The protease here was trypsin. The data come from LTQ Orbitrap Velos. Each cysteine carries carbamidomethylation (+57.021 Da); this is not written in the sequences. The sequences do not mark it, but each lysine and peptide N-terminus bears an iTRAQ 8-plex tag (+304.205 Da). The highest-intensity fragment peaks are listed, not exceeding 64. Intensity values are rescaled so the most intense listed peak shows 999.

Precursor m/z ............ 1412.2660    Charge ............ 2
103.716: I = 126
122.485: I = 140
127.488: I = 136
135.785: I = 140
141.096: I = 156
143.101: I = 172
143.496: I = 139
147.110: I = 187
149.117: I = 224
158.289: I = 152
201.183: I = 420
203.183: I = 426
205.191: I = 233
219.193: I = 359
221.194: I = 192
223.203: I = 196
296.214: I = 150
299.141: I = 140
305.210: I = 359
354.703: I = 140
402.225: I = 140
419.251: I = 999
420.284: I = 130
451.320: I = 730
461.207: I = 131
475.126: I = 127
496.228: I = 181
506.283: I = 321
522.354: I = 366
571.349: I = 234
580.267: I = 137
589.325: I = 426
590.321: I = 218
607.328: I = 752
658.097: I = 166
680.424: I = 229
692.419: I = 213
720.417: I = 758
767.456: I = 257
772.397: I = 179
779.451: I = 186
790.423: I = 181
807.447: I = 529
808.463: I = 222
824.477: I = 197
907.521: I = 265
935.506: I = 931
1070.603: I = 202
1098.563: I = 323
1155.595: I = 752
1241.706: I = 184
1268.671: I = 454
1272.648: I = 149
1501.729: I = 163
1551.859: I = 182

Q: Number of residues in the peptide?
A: It has 22 residues.

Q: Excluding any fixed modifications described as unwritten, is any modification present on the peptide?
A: Negative.

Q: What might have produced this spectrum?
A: NSTLSQYGILSTSESIASSAAK 99%

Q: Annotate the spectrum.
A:
  419.251 b1+
  935.506 b6+
  720.417 b4+
  607.328 b3+
  1155.595 b8+
  451.320 y1+
  807.447 b5+
  1268.671 b9+
  589.325 b3-H2O+
  522.354 y2+
  305.210 cleaved tag
  1098.563 b7+
  506.283 b2+
  767.456 y5+
  680.424 y4+
  692.419 a4+
  779.451 a5+
  1551.859 b12-H2O+
  790.423 b5-NH3+

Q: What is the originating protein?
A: Pyruvate kinase (PK2, Q2TSW9), residues 385 to 406.

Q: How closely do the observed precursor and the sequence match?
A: The error is +1.8 ppm relative to the theoretical m/z of 1412.2634.